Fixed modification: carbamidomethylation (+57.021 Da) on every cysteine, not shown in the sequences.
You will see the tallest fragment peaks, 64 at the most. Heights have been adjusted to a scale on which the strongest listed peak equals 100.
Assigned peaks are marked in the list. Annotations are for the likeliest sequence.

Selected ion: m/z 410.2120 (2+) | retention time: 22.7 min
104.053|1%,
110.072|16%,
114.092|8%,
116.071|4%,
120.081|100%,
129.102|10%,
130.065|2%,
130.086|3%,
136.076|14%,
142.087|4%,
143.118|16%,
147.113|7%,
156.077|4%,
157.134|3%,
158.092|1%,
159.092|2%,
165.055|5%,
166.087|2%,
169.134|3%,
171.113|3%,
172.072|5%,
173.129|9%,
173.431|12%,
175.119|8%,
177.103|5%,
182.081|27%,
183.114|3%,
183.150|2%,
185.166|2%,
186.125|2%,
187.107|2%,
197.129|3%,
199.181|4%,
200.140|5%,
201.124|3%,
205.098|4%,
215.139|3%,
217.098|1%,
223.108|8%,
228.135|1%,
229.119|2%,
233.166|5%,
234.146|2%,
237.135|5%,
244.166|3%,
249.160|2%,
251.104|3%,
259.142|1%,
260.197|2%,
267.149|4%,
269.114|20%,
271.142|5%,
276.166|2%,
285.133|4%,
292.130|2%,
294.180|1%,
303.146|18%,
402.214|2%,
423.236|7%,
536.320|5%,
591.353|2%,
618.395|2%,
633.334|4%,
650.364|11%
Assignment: unknown
Measured neutral mass: 818.409 Da

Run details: Sample: Arabidopsis thaliana. The sample: strain: T87 cell line; material: cultured cells; genotype: stably expressing 3xFLAG-10xHis-NRPE1 and GFP; extract: anti-FLAG affinity purified Pol V complex; medium: JPL3 medium. Digestion protease: trypsin. The measurements used Q Exactive as the mass spectrometer and HCD for fragmentation.